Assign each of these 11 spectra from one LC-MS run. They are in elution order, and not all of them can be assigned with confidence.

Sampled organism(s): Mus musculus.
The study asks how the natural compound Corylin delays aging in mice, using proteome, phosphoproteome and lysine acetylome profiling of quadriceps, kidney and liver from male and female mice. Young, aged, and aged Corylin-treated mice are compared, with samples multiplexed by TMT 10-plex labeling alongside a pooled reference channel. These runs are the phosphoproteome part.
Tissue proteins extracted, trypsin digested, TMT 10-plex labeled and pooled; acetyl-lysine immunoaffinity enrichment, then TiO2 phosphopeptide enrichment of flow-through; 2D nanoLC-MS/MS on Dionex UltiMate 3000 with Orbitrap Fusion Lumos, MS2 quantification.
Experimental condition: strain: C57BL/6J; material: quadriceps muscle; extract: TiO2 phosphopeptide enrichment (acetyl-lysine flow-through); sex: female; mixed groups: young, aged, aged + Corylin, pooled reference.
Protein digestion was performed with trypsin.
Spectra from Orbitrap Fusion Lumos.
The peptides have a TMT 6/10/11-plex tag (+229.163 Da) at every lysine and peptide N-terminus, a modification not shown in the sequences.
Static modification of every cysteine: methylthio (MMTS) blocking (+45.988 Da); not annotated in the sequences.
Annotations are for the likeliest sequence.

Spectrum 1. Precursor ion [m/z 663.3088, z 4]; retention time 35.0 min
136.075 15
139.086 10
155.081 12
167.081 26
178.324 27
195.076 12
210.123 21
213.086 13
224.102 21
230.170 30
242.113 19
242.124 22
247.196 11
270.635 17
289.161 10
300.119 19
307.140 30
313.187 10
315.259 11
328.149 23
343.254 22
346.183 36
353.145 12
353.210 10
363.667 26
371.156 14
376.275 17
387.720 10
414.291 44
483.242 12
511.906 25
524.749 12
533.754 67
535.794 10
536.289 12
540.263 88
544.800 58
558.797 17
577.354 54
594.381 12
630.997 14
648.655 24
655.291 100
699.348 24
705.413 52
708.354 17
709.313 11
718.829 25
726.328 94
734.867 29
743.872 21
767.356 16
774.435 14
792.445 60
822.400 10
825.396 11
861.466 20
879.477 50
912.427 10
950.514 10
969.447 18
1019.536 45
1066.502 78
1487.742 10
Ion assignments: y3 289.16 | y4 346.18 | y5 483.24 | y5^2 242.12 | y6 540.26 | y6^2 270.64 | y7 655.29 | y7^2 328.15 | y8 726.33 | y8^2 363.67 | y9 825.40 | y10 912.43 | y11 969.45 | y12 1066.50 | y12^2 533.75 | y16^2 718.83 | y17^2 767.36 | y17^3 511.91 | b1 343.25 | b2 414.29 | b3 577.35 | b4 705.41 | b5 792.45 | b6 879.48 | b7 950.51 | y12-18^2 524.75 | b5-18 774.44 | b6-18 861.47 | b8-98 1019.54 | a1 315.26 | int(PG) 155.08 | int(PD) 213.09 | int(PGS-18) 224.10 | int(PGS) 242.11 | int(PDS) 300.12 | int(PDSA) 371.16 | immonium Y 136.08 | cleaved tag 230.17
Putative peptide: IAYQSSAS[Phospho]PPDSAPGSVAN[Deamidated]GHGGGR
Est. probability: 0.90
Modifications: phosphorylation on S8 and deamidation on N19
Monoisotopic mass: 2649.2023 Da
Precursor error: +1.4 ppm

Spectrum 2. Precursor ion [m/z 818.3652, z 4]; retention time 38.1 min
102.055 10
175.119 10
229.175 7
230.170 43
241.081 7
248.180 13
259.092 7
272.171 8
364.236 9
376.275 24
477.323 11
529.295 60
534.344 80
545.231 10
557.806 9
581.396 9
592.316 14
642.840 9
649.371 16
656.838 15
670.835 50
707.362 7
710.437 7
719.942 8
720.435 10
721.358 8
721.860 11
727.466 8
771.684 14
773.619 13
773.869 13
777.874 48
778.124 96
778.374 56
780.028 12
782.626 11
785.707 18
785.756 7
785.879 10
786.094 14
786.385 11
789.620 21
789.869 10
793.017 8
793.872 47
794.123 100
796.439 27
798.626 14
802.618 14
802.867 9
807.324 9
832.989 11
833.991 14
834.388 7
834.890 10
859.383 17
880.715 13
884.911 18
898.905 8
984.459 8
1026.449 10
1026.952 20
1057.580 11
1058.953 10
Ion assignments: y1 376.28 | y2 477.32 | y3 534.34 | y4 649.37 | y5 796.44 | y10^2 670.84 | b4 727.47 | b4^2 364.24 | b7 1057.58 | b7^2 529.30 | b8^2 557.81 | b3-17 581.40 | b4-17 710.44 | b9-98^2 592.32 | b10-98^2 656.84 | b11-98^2 721.36 | b12-98^2 785.88 | prec-98^4 793.87 | immonium E 102.06 | cleaved tag 230.17 | b11-98^2 M+1 721.86 | b12-98^2 M+1 786.39 | prec-98^4 M+1 794.12
Putative peptide: RVIENTDGS[Phospho]EEEM[Oxidation]DARDSDFN[Deamidated]GTK
Est. probability: 0.90
Modifications: phosphorylation on S9, oxidation on M13 and deamidation on N21
Monoisotopic mass: 3269.4437 Da
Precursor error: -3.7 ppm

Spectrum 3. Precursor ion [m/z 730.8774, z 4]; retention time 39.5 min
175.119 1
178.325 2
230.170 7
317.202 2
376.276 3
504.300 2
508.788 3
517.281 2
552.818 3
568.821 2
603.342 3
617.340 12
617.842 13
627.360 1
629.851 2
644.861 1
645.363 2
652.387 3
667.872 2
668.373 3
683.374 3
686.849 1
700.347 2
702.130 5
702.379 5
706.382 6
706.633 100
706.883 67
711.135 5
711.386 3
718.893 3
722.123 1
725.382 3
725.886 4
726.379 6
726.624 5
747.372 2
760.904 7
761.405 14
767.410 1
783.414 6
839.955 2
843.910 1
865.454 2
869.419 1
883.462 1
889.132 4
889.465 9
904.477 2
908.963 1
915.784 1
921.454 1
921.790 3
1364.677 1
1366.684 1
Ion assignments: y1 175.12 | b4^2 504.30 | b5^2 568.82 | b7^2 683.37 | b8^2 718.89 | b9^2 783.41 | b10^2 839.96 | b11^2 904.48 | b17-17^2 1364.68 | cleaved tag 230.17
Putative peptide: QKYEETQAELESCQKESR selected as M+1
Est. probability: 0.90
Modifications: only the fixed ones
Monoisotopic mass: 2918.4722 Da

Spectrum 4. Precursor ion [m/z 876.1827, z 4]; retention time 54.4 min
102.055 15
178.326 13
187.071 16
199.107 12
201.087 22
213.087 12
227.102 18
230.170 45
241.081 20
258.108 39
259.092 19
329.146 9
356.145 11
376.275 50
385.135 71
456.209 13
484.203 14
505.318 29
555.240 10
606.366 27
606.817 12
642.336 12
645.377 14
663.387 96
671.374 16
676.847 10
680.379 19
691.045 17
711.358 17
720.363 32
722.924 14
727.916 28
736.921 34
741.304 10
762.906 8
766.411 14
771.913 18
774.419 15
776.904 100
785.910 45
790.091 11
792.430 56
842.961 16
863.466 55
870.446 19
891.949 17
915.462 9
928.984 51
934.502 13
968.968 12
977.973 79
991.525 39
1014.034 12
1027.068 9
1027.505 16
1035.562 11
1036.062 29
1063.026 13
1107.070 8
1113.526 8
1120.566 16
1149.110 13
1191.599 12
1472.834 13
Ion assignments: y1 376.28 | y2 505.32 | y3 606.37 | y4 663.39 | y5 792.43 | y6 863.47 | y7 934.50 | y8 991.53 | y9 1120.57 | y10 1191.60 | b6^2 606.82 | b7^2 642.34 | b10^2 785.91 | b12^2 891.95 | b14^2 977.97 | b15^2 1027.51 | b16^2 1063.03 | y4-18 645.38 | y5-18 774.42 | b8-18^2 676.85 | b9-98^2 680.38 | b9-18^2 720.36 | b10-98 1472.83 | b10-98^2 736.92 | b10-18^2 776.90 | b12-98^2 842.96 | b14-98^2 928.98 | b14-18^2 968.97 | b16-98^2 1014.03 | b18-98^2 1107.07 | int(GE) 187.07 | int(EA) 201.09 | int(PN[Deamidated]) 213.09 | int(EE-18) 241.08 | int(AGE) 258.11 | int(EE) 259.09 | int(AGEA) 329.15 | int(PN[Deamidated]GD) 385.14 | int(PN[Deamidated]GDV) 484.20 | int(PN[Deamidated]GDVA) 555.24 | immonium E 102.06 | cleaved tag 230.17
Putative peptide: VT[Phospho]KSEEASSLPN[Deamidated]GDVAGEAEGAAEGTEK
Est. probability: 0.90
Modifications: phosphorylation on T2 and deamidation on N12
Monoisotopic mass: 3500.7016 Da
Precursor error: +0.0 ppm

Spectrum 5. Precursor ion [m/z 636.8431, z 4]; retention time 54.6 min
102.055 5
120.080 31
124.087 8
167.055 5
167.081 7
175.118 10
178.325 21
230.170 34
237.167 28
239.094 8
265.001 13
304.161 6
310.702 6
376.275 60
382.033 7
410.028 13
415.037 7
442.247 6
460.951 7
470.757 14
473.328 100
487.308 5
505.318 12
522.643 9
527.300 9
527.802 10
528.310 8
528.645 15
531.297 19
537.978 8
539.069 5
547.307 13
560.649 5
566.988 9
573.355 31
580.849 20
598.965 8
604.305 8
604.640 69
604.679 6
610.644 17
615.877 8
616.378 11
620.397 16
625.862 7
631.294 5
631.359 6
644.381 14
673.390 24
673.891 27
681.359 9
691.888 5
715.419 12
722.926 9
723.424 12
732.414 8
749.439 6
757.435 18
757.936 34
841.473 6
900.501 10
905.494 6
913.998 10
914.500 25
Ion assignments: y1 376.28 | y2 473.33 | y2^2 237.17 | y3 620.40 | y3^2 310.70 | y4 749.44 | b3 531.30 | b4 644.38 | b5 715.42 | b8^2 615.88 | b9^2 673.39 | b10^2 722.93 | y4-17 732.41 | b11-98^2 757.44 | b14-98^2 914.00 | int(ASKD) 631.36 | immonium E 102.06 | immonium F 120.08 | cleaved tag 230.17 | b8^2 M+1 616.38 | b9^2 M+1 673.89 | b10^2 M+1 723.42 | b11-98^2 M+1 757.94
Putative peptide: ATEIAASKDVS[Phospho]PSQ[Deamidated]FPK
Est. probability: 0.90
Modifications: phosphorylation on S11 and deamidation on Q14
Monoisotopic mass: 2543.3493 Da
Precursor error: -2.3 ppm

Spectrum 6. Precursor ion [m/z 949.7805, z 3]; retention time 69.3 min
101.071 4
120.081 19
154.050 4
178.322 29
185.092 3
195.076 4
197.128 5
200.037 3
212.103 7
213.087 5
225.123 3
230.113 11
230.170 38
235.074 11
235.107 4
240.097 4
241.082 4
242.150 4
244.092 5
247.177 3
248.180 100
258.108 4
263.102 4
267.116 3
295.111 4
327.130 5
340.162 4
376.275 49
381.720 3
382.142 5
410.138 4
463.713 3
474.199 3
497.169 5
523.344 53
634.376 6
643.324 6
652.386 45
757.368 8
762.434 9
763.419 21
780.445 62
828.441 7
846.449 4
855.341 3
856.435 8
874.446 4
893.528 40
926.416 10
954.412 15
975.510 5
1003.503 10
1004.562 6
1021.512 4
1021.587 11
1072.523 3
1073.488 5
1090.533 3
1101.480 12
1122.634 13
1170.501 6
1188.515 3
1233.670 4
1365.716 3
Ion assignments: y1 376.28 | y2 523.34 | y3 652.39 | y4 780.45 | y5 893.53 | y6 1021.59 | y7 1122.63 | y9 1365.72 | b6 855.34 | b7 954.41 | b8 1101.48 | b9 1188.52 | y3-18 634.38 | y4-18 762.43 | y4-17 763.42 | y4-18^2 381.72 | y6-17 1004.56 | y8-17 1233.67 | b5-98 643.32 | b6-98 757.37 | b7-98 856.44 | b8-98 1003.50 | b9-98 1090.53 | b9-18 1170.50 | a7 926.42 | a8 1073.49 | int(QT-18) 212.10 | int(QT) 230.11 | int(SM[Oxidation]) 235.07 | int(FS) 235.11 | int(QE-18) 240.10 | int(QI) 242.15 | int(DQ) 244.09 | int(QE) 258.11 | int(FD) 263.10 | int(M[Oxidation]F-28) 267.12 | int(M[Oxidation]F) 295.11 | int(FSM[Oxidation]) 382.14 | int(M[Oxidation]FD) 410.14 | int(SM[Oxidation]FD) 497.17 | immonium Q 101.07 | immonium F 120.08 | cleaved tag 230.17
Putative peptide: AEGSS[Phospho]NVFSM[Oxidation]FDQTQIQEFK
Est. probability: 0.65
Runners-up: AEGS[Phospho]SNVFSM[Oxidation]FDQTQIQEFK (0.35)

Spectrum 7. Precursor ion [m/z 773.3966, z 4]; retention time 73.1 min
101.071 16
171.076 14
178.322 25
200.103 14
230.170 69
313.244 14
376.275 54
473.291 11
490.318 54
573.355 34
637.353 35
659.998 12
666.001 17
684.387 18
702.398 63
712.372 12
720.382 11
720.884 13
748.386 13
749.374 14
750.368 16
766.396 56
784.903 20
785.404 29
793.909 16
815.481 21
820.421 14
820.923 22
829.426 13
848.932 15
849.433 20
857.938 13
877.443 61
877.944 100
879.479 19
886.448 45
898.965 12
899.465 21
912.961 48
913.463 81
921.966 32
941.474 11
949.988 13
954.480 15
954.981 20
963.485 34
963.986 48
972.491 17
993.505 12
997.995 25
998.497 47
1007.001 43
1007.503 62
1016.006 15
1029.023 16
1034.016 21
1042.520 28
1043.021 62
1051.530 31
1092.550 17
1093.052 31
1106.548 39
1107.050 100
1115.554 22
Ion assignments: no ion series assigned
Putative peptide: unassigned

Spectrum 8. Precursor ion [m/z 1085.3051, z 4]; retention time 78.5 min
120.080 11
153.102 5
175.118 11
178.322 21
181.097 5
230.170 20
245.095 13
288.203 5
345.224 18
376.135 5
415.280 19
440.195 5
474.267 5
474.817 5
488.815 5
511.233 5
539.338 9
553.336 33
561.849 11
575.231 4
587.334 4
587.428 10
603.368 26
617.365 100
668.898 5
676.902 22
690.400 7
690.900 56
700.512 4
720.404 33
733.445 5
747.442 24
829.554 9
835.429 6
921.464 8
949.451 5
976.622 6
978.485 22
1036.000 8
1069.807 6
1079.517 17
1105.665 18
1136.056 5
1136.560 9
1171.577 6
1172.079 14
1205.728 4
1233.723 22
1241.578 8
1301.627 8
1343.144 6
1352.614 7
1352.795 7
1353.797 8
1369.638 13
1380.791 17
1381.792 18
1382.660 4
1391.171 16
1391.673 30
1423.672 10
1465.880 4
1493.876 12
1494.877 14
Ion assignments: y1 175.12 | y2 288.20 | y3 345.22 | y4 474.27 | y6 720.40 | y7 835.43 | y11 1241.58 | y12 1369.64 | y14^2 921.46 | y15^2 978.49 | y16^2 1036.00 | y17^2 1079.52 | y18^2 1136.06 | y19^2 1171.58 | b1 587.43 | b2 700.51 | b3 829.55 | b3^2 415.28 | b4 976.62 | b4^2 488.82 | b5 1105.67 | b5^2 553.34 | b6 1233.72 | b6^2 617.37 | b7 1380.79 | b7^2 690.90 | b8 1493.88 | b8^2 747.44 | y12-17 1352.61 | a6 1205.73 | a7 1352.80 | a8 1465.88 | int(PM[Oxidation]) 245.10 | int(PM[Oxidation]M) 376.14 | int(PM[Oxidation]MQA) 575.23 | int(N[Deamidated]NK) 587.33 | immonium F 120.08 | cleaved tag 230.17 | y18^2 M+1 1136.56 | y19^2 M+1 1172.08 | a7 M+1 1353.80 | b7 M+1 1381.79 | b8 M+1 1494.88
Putative peptide: KIEFEQFLPM[Oxidation]MQAISN[Deamidated]NKDQGGYEDFVEGLR
Est. probability: 0.50
Runners-up: KIEFEQFLPMM[Oxidation]QAISN[Deamidated]NKDQGGYEDFVEGLR (0.40); KIEFEQFLPM[Oxidation]MQAISNN[Deamidated]KDQGGYEDFVEGLR (0.10)

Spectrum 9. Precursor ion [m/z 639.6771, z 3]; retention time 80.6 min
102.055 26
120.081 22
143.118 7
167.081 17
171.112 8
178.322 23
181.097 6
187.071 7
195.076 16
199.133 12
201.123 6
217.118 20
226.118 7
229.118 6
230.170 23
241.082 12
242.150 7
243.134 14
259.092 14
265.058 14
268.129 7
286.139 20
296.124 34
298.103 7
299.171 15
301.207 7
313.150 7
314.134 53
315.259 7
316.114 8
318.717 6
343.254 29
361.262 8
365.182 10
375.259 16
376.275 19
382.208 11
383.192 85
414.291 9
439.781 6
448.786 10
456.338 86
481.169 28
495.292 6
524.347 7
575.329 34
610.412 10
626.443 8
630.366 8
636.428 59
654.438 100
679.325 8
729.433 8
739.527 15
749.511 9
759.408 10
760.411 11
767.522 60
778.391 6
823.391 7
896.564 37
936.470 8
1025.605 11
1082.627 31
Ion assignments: y2 217.12 | y4 481.17 | b1 343.25 | b2 456.34 | b4 654.44 | b5 767.52 | b6 896.56 | b7 1025.61 | b8 1082.63 | y1-18 102.06 | y3-98 286.14 | y4-98 383.19 | b4-18 636.43 | b5-18 749.51 | a1 315.26 | a4 626.44 | a5 739.53 | int(GL-28) 143.12 | int(GL) 171.11 | int(EG) 187.07 | int(EE-18) 241.08 | int(LQ) 242.15 | int(LE) 243.13 | int(EE) 259.09 | int(PS[Phospho]) 265.06 | int(EEG-18) 298.10 | int(GLQ) 299.17 | int(EEG) 316.11 | cleaved tag 230.17
Putative peptide: IIPTLEEGLQLPS[Phospho]PT
Est. probability: 0.98
Modifications: phosphorylation on S13
Monoisotopic mass: 1916.0111 Da
Precursor error: -0.8 ppm

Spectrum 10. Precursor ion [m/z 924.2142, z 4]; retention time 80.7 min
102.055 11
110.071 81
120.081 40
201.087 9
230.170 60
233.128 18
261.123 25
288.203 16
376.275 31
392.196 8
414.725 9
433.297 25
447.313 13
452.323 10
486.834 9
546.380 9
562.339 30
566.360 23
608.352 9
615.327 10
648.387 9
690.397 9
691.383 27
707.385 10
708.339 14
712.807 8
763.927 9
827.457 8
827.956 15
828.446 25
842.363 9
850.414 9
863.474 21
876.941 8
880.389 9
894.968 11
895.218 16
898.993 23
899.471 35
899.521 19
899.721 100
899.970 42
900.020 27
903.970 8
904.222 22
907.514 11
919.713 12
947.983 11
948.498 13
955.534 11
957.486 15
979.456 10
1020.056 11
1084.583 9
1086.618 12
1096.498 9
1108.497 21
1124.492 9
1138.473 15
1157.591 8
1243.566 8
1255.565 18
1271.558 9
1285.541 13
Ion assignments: y1 376.28 | y2 433.30 | y3 562.34 | y4 691.38 | y5 828.45 | y5^2 414.73 | y6 957.49 | y8 1157.59 | b10-98^2 827.46 | prec-98^4 899.47 | prec-17^4 919.71 | immonium E 102.06 | immonium H 110.07 | cleaved tag 230.17 | b10-98^2 M+1 827.96 | prec-98^4 M+1 899.72 | prec-98^4 M+2 899.97
Putative peptide: QIEQEKS[Phospho]ELQAALEEAEASLEHEEGK selected as M+1
Est. probability: 0.70
Runners-up: QIEQEKSELQAALEEAEAS[Phospho]LEHEEGK selected as M+1 (0.10)

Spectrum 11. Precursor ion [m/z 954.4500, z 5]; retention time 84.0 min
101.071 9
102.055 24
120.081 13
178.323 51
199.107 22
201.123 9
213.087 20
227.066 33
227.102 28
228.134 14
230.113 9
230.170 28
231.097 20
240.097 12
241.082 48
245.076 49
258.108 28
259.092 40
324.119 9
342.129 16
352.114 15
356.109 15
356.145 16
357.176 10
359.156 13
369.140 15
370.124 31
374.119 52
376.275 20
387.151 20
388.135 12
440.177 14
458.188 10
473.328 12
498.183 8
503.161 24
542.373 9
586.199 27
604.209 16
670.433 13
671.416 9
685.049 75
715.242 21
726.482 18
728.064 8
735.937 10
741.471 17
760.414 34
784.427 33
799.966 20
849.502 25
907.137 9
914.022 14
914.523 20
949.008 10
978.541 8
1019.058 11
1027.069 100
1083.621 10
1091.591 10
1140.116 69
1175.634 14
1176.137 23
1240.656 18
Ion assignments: y1 376.28 | y2 473.33 | y4 726.48 | y5^2 542.37 | y7^2 671.42 | y16^2 1175.63 | immonium Q 101.07 | immonium E 102.06 | cleaved tag 230.17 | y16^2 M+1 1176.14
Putative peptide: TEQVEEQY[Phospho]EEEEEAQEEEVQEEAPEPEEKPRPK
Est. probability: 0.35
Runners-up: T[Phospho]EQVEEQYEEEEEAQEEEVQEEAPEPEEKPRPK (0.25)